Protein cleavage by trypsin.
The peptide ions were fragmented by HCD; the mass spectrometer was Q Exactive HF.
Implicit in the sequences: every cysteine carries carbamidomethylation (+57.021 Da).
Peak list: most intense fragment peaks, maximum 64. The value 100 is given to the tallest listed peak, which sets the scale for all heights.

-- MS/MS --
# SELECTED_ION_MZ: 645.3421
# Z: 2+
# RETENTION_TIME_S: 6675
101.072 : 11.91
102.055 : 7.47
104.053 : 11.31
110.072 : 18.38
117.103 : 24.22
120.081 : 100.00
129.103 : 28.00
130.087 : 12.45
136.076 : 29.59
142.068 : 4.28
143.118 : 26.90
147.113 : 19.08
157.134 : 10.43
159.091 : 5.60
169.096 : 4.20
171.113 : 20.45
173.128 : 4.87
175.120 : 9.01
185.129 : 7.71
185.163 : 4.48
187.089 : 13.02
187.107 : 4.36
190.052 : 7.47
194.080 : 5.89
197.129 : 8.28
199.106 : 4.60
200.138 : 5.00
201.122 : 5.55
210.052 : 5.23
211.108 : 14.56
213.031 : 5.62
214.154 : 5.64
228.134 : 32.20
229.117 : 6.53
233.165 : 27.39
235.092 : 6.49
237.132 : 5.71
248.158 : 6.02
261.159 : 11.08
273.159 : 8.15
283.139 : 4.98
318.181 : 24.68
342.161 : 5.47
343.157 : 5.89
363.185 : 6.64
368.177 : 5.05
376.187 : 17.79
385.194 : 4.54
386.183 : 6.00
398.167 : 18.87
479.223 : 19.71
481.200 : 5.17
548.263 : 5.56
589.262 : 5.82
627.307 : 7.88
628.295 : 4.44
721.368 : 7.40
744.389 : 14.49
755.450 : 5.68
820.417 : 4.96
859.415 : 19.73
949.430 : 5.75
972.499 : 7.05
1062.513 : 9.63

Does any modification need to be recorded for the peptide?
No, none.

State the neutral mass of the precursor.
1288.670 Da, i.e. (m/z − 1.00728) × 2.

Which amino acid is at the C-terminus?
It is lysine (K).

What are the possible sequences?
#1 GIFIDVPGQDTK: firm

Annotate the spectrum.
y1 147.11
y2 248.16
y3 363.19
y5 548.26
y7 744.39
y8 859.42
y9 972.50
b2 171.11
b3 318.18
y1-H2O 129.10
y1-NH3 130.09
y6-H2O 627.31
y6-NH3 628.30
a2 143.12
internal-PGQ 283.14
internal-FID 376.19
internal-PGQD 398.17
immonium Q 101.07
immonium F 120.08

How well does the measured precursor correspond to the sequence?
Error +2.6 ppm vs. calculated m/z 645.3404.

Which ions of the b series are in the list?
b2 and b3.